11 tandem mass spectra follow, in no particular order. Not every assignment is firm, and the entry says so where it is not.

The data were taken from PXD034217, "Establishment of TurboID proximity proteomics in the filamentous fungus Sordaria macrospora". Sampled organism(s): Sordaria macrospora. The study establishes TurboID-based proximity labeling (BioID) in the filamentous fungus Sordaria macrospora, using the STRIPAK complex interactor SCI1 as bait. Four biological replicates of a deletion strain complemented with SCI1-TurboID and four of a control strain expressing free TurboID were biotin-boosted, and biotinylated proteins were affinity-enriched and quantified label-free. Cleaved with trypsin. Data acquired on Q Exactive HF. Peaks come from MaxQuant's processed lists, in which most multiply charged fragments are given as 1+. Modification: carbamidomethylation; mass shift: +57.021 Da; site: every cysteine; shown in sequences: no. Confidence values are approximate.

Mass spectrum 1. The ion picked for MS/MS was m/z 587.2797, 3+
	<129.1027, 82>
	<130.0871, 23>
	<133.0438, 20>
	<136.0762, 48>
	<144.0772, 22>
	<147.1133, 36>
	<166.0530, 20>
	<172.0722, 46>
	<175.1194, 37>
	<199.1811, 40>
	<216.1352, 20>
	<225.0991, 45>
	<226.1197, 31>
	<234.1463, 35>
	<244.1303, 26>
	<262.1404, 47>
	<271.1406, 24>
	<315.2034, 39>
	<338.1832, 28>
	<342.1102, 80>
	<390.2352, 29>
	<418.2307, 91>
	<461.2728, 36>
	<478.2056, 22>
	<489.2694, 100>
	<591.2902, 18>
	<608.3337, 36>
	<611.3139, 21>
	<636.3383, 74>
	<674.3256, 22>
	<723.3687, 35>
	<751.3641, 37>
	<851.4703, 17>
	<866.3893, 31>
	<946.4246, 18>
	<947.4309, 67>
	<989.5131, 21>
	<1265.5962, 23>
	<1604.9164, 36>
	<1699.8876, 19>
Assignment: NGVSHLTANDDFAGVS(fo)K (85%)
PTMs: formylation on S16 | Mass error: -0.0 ppm | Explained intensity: 52% | Protein match: Biotin carboxylase (SMACR_09567, A0A8S8ZG96) | Location: 1809-1825 | Residues the ladder does not order: N1-G2, S4-H5, L6-N9, G14-V15
Labelled peaks:
- 129.10: y1-H2O
- 130.09: y1-NH3
- 144.08: a2
- 147.11: y1
- 172.07: b2
- 225.10: internal-SH
- 244.13: y2-H2O
- 262.14: y2
- 271.14: b3
- 338.18: internal-SHL
- 418.23: y4
- 478.21: b5-NH3
- 489.27: y5
- 591.29: b6-NH3
- 636.34: y6
- 751.36: y7
- 866.39: y8
- 1265.60: y12

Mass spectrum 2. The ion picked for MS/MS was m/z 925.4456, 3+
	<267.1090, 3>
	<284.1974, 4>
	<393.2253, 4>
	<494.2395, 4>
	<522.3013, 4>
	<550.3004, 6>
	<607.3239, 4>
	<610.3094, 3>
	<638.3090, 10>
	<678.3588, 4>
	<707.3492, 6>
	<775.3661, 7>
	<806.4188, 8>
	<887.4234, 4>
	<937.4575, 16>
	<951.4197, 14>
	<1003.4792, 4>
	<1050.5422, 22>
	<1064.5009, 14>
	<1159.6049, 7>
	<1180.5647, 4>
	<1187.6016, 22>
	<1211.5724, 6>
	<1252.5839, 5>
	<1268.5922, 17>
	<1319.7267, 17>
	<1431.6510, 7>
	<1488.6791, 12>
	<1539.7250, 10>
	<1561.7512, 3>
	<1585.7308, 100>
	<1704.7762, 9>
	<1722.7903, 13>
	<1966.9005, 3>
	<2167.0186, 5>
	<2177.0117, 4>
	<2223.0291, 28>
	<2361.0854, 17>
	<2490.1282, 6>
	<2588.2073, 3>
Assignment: IAVEHGAQMIHP(ox)GYGFLSE(me)NAEFAR (35%)
Labelled peaks:
- 284.20: b3
- 393.23: y3
- 522.30: a5
- 550.30: b5
- 607.32: b6
- 678.36: b7
- 707.35: y6
- 806.42: b8
- 937.46: b9
- 1050.54: b10
- 1159.60: a11
- 1180.56: y10-NH3
- 1187.60: b11

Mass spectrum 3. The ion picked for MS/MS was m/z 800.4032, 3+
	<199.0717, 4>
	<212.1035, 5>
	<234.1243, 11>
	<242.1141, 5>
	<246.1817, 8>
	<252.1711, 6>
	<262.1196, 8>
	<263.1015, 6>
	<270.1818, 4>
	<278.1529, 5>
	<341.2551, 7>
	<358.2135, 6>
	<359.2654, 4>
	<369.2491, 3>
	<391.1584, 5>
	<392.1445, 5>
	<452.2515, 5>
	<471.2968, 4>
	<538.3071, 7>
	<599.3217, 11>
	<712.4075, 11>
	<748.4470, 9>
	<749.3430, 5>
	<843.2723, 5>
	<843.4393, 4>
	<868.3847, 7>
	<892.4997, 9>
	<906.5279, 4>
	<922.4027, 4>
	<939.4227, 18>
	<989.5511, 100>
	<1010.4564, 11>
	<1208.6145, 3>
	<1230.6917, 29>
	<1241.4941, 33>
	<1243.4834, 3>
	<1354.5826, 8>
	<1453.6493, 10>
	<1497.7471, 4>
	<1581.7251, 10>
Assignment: NFESLYNAAASEIPGSPIFIMK (90%)
PTMs: none | Mass error: -0.0 ppm | Explained intensity: 56% | Protein match: Biotin carboxylase (SMACR_09567, A0A8S8ZG96) | Location: 262-283 | Residues the ladder does not order: N1-F2, S4-N7, A10-I13, G15-S16, P17-I18, F19-I20, M21-K22
Labelled peaks:
- 234.12: a2
- 242.11: internal-PGS
- 262.12: b2
- 278.15: y2
- 358.21: internal-PIF
- 391.16: b3
- 452.25: internal-PGSPI
- 471.30: internal-PIFI
- 538.31: y4
- 599.32: internal-PGSPIF
- 748.45: y6
- 868.38: b7
- 892.50: y8
- 922.40: b8-NH3
- 939.42: b8
- 989.55: y9
- 1010.46: b9

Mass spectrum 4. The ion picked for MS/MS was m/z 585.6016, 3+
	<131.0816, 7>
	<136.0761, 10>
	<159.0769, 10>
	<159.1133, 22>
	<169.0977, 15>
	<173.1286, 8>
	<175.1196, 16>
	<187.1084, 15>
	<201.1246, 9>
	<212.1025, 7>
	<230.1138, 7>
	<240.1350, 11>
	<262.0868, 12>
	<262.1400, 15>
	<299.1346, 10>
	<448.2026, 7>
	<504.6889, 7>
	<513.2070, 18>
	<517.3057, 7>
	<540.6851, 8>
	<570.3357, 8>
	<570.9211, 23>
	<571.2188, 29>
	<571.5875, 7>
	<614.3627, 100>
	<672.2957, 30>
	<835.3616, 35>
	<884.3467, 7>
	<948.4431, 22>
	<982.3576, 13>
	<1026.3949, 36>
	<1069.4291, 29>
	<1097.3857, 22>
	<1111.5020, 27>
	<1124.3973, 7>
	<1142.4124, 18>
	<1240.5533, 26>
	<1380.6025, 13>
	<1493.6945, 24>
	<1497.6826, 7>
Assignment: TCLLEQENDPTQLR plus a potassium ion in place of a proton (+37.956 Da), site not determined (40%)
Labelled peaks:
- 175.12: y1
- 262.09: b2
- 517.31: y4
- 614.36: y5
- 1026.39: b8
- 1124.40: b9-NH3
- 1380.60: y11
- 1493.69: y12

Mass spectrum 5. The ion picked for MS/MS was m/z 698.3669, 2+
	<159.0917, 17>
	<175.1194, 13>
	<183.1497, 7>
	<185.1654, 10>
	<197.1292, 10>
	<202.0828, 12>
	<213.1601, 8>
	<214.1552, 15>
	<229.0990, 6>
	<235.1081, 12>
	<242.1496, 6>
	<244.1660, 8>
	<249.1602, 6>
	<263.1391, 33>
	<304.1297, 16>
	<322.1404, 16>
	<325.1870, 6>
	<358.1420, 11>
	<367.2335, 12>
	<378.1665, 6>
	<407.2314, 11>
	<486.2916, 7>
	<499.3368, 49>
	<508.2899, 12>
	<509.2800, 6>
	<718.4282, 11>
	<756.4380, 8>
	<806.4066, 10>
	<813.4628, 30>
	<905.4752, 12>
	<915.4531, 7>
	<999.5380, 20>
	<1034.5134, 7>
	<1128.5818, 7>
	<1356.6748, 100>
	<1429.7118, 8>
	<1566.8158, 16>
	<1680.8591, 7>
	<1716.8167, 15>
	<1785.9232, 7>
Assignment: M(ox)FRNALRQSTR (20%) or VDYIVTGS(fo)WSLK (15%) or VDYIVTGSWS(fo)LK (15%) or VDYIVT(fo)GSWSLK (10%)
Labelled peaks, taking the likeliest candidate:
- 175.12: y1
- 407.23: y7-H2O++
- 813.46: y7-H2O
- 905.48: b7

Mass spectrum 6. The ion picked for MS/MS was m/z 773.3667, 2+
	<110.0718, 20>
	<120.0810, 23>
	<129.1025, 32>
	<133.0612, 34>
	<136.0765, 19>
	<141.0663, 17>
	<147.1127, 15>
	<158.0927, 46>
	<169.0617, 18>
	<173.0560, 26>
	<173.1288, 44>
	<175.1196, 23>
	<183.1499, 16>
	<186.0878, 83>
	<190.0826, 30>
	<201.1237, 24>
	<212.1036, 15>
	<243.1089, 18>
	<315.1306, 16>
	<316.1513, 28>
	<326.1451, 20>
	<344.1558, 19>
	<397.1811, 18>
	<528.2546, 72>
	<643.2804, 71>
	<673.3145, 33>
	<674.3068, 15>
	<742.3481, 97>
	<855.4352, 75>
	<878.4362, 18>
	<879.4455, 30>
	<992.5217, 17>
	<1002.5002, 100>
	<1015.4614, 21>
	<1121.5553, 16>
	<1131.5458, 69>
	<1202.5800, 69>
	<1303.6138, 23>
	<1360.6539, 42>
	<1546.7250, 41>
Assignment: NAGTAEFLVDQQN(-nh3)R (45%) or NAGTAEFLVDQQ(-nh3)NR (15%) or NAGTAEFLVDQ(-nh3)QNR (15%)
Same sequence; the site is what is uncertain.
Labelled peaks, taking the likeliest candidate:
- 120.08: immonium F
- 158.09: a2
- 169.06: b2-NH3
- 175.12: y1
- 186.09: b2
- 243.11: b3
- 326.15: b4-H2O
- 344.16: b4
- 397.18: b5-H2O
- 528.25: y4
- 643.28: y5
- 742.35: y6
- 855.44: y7
- 1002.50: y8
- 1131.55: y9
- 1202.58: y10
- 1360.65: y12

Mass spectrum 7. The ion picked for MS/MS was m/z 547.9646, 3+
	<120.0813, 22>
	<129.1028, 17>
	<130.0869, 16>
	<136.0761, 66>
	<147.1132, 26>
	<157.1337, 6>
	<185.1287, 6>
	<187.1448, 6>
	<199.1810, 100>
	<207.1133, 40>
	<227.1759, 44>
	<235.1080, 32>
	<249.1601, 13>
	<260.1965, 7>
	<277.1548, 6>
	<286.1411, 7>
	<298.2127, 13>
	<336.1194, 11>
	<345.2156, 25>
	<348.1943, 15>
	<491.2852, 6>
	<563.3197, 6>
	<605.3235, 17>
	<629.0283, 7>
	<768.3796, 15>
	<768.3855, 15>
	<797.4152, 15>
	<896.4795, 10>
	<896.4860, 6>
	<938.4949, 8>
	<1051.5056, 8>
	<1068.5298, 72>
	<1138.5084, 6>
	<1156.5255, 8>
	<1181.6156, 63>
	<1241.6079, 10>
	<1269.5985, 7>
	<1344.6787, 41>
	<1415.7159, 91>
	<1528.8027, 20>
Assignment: LLAYLGDVAVNGSSIK and a sodium ion in place of a proton (+21.982 Da), position not fixed by the fragments (90%)
Protein match: Pyruvate carboxylase (SMACR_05967, A0A8S8ZUM7) | Location: 464-479
Labelled peaks:
- 129.10: y1-H2O
- 130.09: y1-NH3
- 136.08: immonium Y
- 147.11: y1
- 157.13: internal-LA-CO
- 185.13: internal-LA
- 199.18: a2
- 207.11: internal-AY-CO
- 227.18: b2
- 235.11: internal-AY
- 249.16: internal-YL-CO
- 260.20: y2
- 277.15: internal-YL
- 298.21: b3
- 348.19: internal-LAY
- 491.29: y5
- 605.32: y6
- 768.39: b7
- 938.49: b9
- 1051.51: y11-NH3
- 1068.53: y11
- 1181.62: y12
- 1344.68: y13
- 1415.72: y14
- 1528.80: y15

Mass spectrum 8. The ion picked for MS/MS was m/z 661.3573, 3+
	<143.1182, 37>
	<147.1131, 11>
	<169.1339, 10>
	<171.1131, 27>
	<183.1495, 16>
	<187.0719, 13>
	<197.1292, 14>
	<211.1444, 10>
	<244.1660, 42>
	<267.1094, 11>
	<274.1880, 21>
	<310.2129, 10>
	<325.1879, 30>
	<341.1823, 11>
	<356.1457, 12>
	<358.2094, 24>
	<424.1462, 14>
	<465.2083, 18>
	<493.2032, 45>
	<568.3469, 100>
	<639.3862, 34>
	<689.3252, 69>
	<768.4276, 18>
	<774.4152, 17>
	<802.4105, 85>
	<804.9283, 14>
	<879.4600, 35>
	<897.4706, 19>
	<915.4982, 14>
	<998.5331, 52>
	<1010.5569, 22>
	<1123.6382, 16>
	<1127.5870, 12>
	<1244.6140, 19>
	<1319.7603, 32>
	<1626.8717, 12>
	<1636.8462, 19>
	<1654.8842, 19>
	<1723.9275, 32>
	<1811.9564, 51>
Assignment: VAPEEHPVLLT(fo)EAPINPK (90%)
PTMs: formylation on T11 | Mass error: -1.0 ppm | Explained intensity: 66% | Protein match: Actin (SMACR_04416, A0A8S8ZT67) | Location: 96-113 | Residues the ladder does not order: V1-A2, P3-H6, P7-V8, P14-I15
Labelled peaks:
- 143.12: a2
- 147.11: y1
- 169.13: internal-PV-CO
- 171.11: b2
- 183.15: internal-PI-CO
- 197.13: internal-PV
- 211.14: internal-PI
- 244.17: y2
- 267.11: internal-EH
- 310.21: internal-PVL
- 325.19: internal-PIN
- 341.18: y3-NH3
- 356.15: internal-PEE
- 358.21: y3
- 493.20: internal-PEEH
- 568.35: y5
- 639.39: y6
- 689.33: internal-PEEHPV
- 768.43: y7
- 879.46: y8-H2O
- 897.47: y8
- 1010.56: y9
- 1123.64: y10
- 1319.76: y12
- 1811.96: y16

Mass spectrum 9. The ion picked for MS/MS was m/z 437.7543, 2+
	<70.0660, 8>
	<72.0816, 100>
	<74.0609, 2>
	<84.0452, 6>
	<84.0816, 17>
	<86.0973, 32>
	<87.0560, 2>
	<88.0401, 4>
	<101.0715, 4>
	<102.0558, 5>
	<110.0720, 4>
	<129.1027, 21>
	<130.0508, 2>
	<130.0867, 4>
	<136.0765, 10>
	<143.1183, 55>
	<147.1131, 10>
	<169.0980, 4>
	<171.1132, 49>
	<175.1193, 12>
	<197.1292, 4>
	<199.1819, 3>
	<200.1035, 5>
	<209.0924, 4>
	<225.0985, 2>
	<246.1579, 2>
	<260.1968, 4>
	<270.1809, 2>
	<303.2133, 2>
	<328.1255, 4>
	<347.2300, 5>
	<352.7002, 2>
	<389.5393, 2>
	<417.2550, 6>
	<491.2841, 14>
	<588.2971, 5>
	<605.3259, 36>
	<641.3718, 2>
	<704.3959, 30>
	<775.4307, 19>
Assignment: VAVNGSSIK (99%)
PTMs: none | Mass error: +2.4 ppm | Explained intensity: 81% | Protein match: Pyruvate carboxylase (SMACR_05967, A0A8S8ZUM7) | Location: 471-479 | Residues the ladder does not order: G5-S6
Labelled peaks:
- 72.08: immonium V
- 84.08: immonium K-NH3
- 86.10: immonium L/I
- 87.06: immonium N
- 129.10: y1-H2O
- 130.09: y1-NH3
- 143.12: a2
- 147.11: y1
- 171.11: b2
- 260.20: y2
- 270.18: b3
- 347.23: y3
- 352.70: y7++
- 491.28: y5
- 588.30: y6-NH3
- 605.33: y6
- 704.40: y7
- 775.43: y8

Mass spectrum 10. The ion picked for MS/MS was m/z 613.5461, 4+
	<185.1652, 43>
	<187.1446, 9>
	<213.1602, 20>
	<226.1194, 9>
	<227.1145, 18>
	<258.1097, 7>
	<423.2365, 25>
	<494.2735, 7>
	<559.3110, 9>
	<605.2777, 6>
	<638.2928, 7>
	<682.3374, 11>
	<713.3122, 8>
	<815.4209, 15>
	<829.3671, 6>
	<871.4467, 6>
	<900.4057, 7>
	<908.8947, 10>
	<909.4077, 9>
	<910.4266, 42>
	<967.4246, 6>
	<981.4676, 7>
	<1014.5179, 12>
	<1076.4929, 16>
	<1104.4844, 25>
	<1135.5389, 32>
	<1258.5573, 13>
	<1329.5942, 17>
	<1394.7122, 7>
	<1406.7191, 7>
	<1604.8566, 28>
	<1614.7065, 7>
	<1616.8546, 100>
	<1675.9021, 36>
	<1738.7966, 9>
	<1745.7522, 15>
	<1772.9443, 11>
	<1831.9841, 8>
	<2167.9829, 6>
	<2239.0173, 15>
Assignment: VLAADATAHANSGHPGAPMGMAPVAH (90%)
PTMs: none | Mass error: -1.2 ppm | Explained intensity: 38% | Protein match: Transketolase (SMACR_04018, A0A8S8ZPE7) | Location: 17-42 | Residues the ladder does not order: V1-L2, A4-A8, H9-H14, P15-G16, P18-M19, G20-M21, P23-V24, A25-H26
Labelled peaks:
- 185.17: a2
- 213.16: b2
- 226.12: internal-PGA
- 227.11: y2
- 258.11: internal-AAD
- 423.24: y4
- 494.27: y5
- 682.34: y7
- 910.43: y9
- 981.47: y10
- 1135.54: y12
- 1738.80: y18
- 2167.98: y23
- 2239.02: y24

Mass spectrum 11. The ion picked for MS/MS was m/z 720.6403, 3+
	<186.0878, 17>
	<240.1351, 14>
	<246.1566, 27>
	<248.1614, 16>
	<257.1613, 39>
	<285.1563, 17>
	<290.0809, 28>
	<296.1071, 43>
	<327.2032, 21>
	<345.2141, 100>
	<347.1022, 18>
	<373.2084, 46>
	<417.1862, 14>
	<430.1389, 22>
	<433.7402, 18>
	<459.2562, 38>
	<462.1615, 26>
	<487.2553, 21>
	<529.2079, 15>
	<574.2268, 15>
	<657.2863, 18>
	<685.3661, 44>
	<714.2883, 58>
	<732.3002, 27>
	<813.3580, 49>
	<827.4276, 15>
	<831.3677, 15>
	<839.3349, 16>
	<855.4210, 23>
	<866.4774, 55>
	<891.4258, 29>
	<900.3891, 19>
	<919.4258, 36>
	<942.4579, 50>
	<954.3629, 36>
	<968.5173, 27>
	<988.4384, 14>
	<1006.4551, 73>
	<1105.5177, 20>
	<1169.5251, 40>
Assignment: AGGVCEGTVCYS(fo)GDM(ox)LNPTK (80%)
Labelled peaks:
- 186.09: b3
- 248.16: y2
- 257.16: a4
- 285.16: b4
- 290.08: internal-CE
- 327.20: y3-H2O
- 345.21: y3
- 347.10: internal-CEG
- 459.26: y4
- 574.23: b6
- 714.29: b8-H2O
- 732.30: b8
- 813.36: b9-H2O
- 827.43: y8-CH4SO
- 831.37: b9
- 891.43: y8
- 942.46: y9-CH4SO
- 988.44: y9-H2O
- 1006.46: y9
- 1105.52: y10-CH4SO
- 1169.53: y10